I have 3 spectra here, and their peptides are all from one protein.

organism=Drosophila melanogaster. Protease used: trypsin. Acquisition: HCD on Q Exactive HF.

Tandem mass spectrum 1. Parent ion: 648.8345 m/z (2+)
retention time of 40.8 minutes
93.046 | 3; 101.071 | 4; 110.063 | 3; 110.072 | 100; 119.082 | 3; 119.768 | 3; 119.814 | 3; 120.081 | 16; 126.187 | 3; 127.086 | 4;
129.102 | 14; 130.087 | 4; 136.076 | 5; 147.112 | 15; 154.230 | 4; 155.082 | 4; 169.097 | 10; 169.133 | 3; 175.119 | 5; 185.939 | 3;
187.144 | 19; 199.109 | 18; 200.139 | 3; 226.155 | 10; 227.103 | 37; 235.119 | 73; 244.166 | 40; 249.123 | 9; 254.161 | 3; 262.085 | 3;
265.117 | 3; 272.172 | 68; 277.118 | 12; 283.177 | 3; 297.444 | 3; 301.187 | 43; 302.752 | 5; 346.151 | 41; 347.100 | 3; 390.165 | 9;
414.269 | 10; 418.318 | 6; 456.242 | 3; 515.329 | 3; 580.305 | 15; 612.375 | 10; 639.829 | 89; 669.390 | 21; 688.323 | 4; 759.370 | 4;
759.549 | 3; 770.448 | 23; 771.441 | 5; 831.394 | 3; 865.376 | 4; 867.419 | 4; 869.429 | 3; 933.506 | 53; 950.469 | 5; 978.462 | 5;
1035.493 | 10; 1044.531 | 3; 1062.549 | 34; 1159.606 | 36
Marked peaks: imm. H 110.072, precursor-18^2 639.829, b2 235.119, y9 933.506, y3 301.187, b3-18 346.151, y2 244.166, int PE 227.103, y11 1159.606, y10 1062.549, y8 770.448, y7 669.390, int PT 199.109, y1 147.112, y11^2 580.305, y1-18 129.102, y6 612.375, y2-18 226.155, y4 414.269, b10-18 1035.493, int PEY 390.165, imm. Y 136.076, b9-18 978.462, int GP 155.082, int GP-28 127.086, b8-18 865.376, y1-17 130.087, int YT 265.117, y3-18 283.177, y10-18 1044.531
Putative peptide: HPEYTGPTLGPK
Confidence in the match: 99%

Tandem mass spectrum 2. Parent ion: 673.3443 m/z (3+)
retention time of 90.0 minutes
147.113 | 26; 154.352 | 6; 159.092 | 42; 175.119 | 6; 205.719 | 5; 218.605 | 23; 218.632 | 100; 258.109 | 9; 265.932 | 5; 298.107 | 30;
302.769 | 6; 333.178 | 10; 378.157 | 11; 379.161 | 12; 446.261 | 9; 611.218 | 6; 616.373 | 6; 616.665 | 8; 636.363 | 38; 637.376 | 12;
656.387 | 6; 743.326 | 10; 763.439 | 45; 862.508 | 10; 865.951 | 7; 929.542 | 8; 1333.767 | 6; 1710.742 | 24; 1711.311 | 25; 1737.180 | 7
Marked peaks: y7 763.439, imm. W 159.092, y1 147.113, b6 743.326, y3 333.178, y8 862.508, b2 258.109, y4 446.261, y6 616.373
Putative peptide: EQEQEVLNWVFAVIGEK
Confidence in the match: 99%

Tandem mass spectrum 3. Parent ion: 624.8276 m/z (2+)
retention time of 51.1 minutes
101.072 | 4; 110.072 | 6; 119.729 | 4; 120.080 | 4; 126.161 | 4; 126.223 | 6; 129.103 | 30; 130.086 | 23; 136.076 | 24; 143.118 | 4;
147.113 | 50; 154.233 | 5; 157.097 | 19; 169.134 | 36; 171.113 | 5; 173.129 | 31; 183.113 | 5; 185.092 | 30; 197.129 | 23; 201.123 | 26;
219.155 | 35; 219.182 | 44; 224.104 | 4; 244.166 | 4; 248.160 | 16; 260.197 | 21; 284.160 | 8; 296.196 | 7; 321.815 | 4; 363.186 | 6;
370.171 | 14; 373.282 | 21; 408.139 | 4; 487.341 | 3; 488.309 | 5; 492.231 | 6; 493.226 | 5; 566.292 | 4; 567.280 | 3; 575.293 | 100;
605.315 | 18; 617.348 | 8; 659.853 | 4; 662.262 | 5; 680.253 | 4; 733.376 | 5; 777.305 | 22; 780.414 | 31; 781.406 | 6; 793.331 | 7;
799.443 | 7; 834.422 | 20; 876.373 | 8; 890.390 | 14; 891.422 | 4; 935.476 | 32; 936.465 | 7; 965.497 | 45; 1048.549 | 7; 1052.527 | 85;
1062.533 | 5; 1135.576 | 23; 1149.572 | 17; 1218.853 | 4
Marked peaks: y10^2 575.293, y9 1052.527, y1 147.113, y8 965.497, a2 169.134, y6 780.414, int PS 185.092, y1-18 129.103, imm. Y 136.076, b2 197.129, y1-17 130.086, y2 260.197, y3 373.282, int PS-28 157.097, y10 1149.572, int PSGQ 370.171, b8 876.373, b3 284.160, y5 617.348, y4 488.309, y10-18^2 566.292, int YED 408.139, imm. Q 101.072
Putative peptide: VPSGQYEDILK
Confidence in the match: 99%
Probably mixed in: ISLTTQLEDTK, charge 2, m/z 624.84; its peaks: b2 201.123, y2 248.160, y3 363.186, y4 492.231, y5 605.315, y6 733.376, y7 834.422, y9 1048.549

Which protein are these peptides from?
GH21596p (Dmel\CG5023, Q9I7J0).

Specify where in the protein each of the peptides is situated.
EQEQEVLNWVFAVIGEK (7-23), VPSGQYEDILK (24-34), HPEYTGPTLGPK (113-124).

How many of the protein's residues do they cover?
40 of 169 residues; coverage 24%.